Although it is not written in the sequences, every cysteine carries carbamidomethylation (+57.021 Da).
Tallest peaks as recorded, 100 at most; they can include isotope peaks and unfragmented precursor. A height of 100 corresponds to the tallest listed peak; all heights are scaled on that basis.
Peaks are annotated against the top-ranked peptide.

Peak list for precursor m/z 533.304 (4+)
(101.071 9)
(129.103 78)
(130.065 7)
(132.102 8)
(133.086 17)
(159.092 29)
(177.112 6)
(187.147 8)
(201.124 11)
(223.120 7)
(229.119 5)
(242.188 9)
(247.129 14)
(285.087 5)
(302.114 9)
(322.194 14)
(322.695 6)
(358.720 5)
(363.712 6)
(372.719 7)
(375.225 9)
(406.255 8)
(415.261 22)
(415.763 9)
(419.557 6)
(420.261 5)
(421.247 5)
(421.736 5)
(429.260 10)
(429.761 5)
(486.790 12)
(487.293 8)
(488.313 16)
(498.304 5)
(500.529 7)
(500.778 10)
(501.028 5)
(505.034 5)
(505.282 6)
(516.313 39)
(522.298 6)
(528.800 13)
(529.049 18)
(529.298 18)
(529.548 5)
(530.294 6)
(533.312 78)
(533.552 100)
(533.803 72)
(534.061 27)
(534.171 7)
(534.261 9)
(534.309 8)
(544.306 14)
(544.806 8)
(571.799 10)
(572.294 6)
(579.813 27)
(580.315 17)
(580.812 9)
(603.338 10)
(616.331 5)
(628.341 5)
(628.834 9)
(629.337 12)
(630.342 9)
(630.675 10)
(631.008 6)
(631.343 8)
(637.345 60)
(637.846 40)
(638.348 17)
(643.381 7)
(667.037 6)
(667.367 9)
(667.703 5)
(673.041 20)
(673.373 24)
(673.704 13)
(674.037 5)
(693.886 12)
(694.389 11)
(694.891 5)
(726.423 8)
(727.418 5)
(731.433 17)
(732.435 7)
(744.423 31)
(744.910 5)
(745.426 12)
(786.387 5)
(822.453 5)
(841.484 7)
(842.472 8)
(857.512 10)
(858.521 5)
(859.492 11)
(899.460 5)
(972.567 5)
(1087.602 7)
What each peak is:
132.102,y1 +L
247.129,y2 +D
375.225,y3 +K
488.313,y4 +L
603.338,y5 +D
731.433,y6 +K
859.492,y7 +Q
972.567,y8 +I
486.790,y8 2+
1087.602,y9 +D
544.306,y9 2+
637.345,y10 2+ +W
693.886,y11 2+ +L
673.041,y17 3+
505.034,y17 4+
242.188,b2 +LK
643.381,b6
322.194,b6 2+
744.423,b7 +T
372.719,b7 2+
857.512,b8 +L
429.260,b8 2+
522.298,b9 2+ +W
579.813,b10 2+ +D
667.037,b17 3+
229.119,y2-H2O
841.484,y7-H2O
842.472,y7-NH3
421.247,y7-H2O 2+
421.736,y7-NH3 2+
628.341,y10-H2O 2+
628.834,y10-NH3 2+
726.423,b7-H2O
363.712,b7-H2O 2+
528.800,precursor-H2O 4+
529.049,precursor-NH3 4+
302.114,int WD
101.071,Imm-Q
159.092,Imm-W
322.695,b6 2+ isotope
429.761,b8 2+ isotope
487.293,y8 2+ isotope
505.282,y17 4+ isotope
529.298,precursor-NH3 4+ isotope
529.548,precursor-NH3 4+ 2nd isotope
544.806,y9 2+ isotope
580.315,b10 2+ isotope
580.812,b10 2+ 2nd isotope
629.337,y10-NH3 2+ isotope
637.846,y10 2+ isotope
638.348,y10 2+ 2nd isotope
667.367,b17 3+ isotope
667.703,b17 3+ 2nd isotope
673.373,y17 3+ isotope
673.704,y17 3+ 2nd isotope
674.037,y17 3+ 3rd isotope
694.389,y11 2+ isotope
694.891,y11 2+ 2nd isotope
732.435,y6 isotope
745.426,b7 isotope
858.521,b8 isotope
Rank 1: LKKSADTLWDIQKDLKDL (99%)
PTMs: none; Formula: C96H160N24O30; Theoretical neutral mass: 2129.1732 Da; Bond coverage: 14 of 17; Protein: L-lactate dehydrogenase B chain (LDHB, P07195); Residues: 317-334; Measured neutral mass: 2129.187 Da; Order not fixed by the main ion series: K3-D6

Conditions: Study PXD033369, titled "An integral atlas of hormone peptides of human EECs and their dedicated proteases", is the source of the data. The sample was taken from Homo sapiens. Experimental condition: genotype: wild type. Sample preparation did not include digestion with a protease. The mass spectrometer was Orbitrap Exploris 480.